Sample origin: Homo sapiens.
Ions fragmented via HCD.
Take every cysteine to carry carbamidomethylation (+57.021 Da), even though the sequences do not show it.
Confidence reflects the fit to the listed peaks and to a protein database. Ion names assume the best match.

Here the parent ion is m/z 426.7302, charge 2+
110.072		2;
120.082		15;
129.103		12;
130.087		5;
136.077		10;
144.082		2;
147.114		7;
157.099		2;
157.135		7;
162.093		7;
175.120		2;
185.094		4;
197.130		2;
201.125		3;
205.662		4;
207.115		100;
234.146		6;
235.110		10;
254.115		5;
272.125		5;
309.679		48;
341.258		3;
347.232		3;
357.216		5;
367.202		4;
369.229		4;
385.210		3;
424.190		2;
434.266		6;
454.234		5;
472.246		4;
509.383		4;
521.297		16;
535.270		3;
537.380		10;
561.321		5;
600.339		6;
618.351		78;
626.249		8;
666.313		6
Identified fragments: 147.114 y1 +K | 234.146 y2 +S | 347.232 y3 +L | 434.266 y4 +S | 521.297 y5 +S | 618.351 y6 +P | 309.679 y6++ | 235.110 b2 +SF | 129.103 y1-H2O | 130.087 y1-NH3 | 600.339 y6-H2O | 207.115 a2 | 157.099 internal PS-CO | 185.094 internal PS | 201.125 internal SL | 254.115 internal PSS-H2O | 272.125 internal PSS | 385.210 internal PSSL | 472.246 internal PSSLS | 120.082 Imm-F
Proposed peptide: SFPSSLSK [99%]
Elemental formula: C38H61N9O13
Monoisotopic mass: 851.4389 Da
Precursor error: +8.2 ppm
Share of listed intensity explained: 78%
Bond coverage: 6 of 7
Observed mass: 851.446 Da